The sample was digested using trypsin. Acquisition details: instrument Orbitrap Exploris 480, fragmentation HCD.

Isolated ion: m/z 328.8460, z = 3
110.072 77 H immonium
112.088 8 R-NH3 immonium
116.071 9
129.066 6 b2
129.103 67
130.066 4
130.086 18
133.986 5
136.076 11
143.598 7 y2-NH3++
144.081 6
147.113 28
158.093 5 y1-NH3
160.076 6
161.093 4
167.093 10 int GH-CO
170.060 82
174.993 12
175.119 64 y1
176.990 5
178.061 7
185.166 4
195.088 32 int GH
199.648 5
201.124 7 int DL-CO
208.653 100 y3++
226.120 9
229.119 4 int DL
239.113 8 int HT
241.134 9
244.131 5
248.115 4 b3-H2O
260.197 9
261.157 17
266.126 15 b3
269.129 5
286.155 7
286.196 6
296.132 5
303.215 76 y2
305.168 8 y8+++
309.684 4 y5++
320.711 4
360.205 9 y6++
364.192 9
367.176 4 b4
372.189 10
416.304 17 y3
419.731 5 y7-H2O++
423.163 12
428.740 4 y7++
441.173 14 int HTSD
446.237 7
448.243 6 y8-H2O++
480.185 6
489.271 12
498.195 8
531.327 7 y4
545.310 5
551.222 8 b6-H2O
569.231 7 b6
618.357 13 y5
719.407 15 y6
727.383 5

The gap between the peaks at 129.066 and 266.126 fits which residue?
The two peaks differ by 137.060; this matches histidine (H), residue mass 137.059.

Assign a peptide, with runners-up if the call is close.
AGHTSDLKR
Confidence in the match: very high, 99%
Other candidates: -